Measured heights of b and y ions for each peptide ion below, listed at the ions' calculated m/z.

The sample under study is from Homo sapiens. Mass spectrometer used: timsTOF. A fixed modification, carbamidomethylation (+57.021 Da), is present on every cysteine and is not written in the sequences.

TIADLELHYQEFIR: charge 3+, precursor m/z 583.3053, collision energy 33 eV
401.203 359 (b4)
496.751 426 (y7^2+)
553.293 305 (y8^2+)
564.314 242 (y4)
617.814 309 (y9^2+)
674.356 1000 (y10^2+)
692.373 561 (y5)
731.870 206 (y11^2+)
767.388 372 (y12^2+)
855.436 475 (y6)
992.495 256 (y7)
1105.579 305 (y8)
1234.621 40 (y9)

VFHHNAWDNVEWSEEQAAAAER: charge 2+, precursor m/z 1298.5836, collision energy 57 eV
517.273 1000 (y5)
588.310 822 (y6)
635.305 452 (b5)
845.411 644 (y8)
892.421 712 (b7)
1007.448 315 (b8)

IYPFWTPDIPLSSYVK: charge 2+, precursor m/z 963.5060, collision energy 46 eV
496.277 359 (y4)
583.309 660 (y5)
707.355 340 (b5)
793.445 1000 (y7)
808.403 505 (b6)
906.529 622 (y8)
1118.609 388 (y10)
1219.657 233 (y11)
1405.736 107 (y12)
1552.805 223 (y13)

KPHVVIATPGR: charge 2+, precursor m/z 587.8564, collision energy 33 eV
501.278 760 (y5)
561.351 840 (b5)
614.362 747 (y6)
713.430 1000 (y7)
812.499 947 (y8)
846.520 867 (b8)
949.558 707 (y9)
1046.611 467 (y10)

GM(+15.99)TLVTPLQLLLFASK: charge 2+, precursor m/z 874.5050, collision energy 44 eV
305.182 655 (y3)
306.112 1000 (b3)
419.196 828 (b4)
452.250 667 (y4)
518.264 770 (b5)
565.334 598 (y5)
619.312 667 (b6)
678.419 218 (y6)
791.503 471 (y7)
919.561 322 (y8)
957.507 851 (b9)
1032.645 529 (y9)
1070.591 368 (b10)
1129.698 632 (y10)
1230.746 448 (y11)
1329.814 391 (y12)

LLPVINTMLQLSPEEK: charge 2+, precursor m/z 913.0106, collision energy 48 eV
276.155 719 (y2)
423.297 458 (b4)
502.251 792 (y4)
589.283 490 (y5)
650.424 781 (b6)
702.367 427 (y6)
830.425 375 (y7)
882.512 344 (b8)
943.509 1000 (y8)
1074.550 229 (y9)
1175.598 417 (y10)
1289.641 448 (y11)
1402.725 542 (y12)
1598.846 94 (y14)

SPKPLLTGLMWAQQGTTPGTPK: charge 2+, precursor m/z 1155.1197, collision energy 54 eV
313.187 1000 (b3)
499.287 924 (y5)
523.324 394 (b5)
636.408 439 (b6)
758.404 561 (y8)
886.463 788 (y9)
1014.521 970 (y10)
1038.602 167 (b10)
1085.559 530 (y11)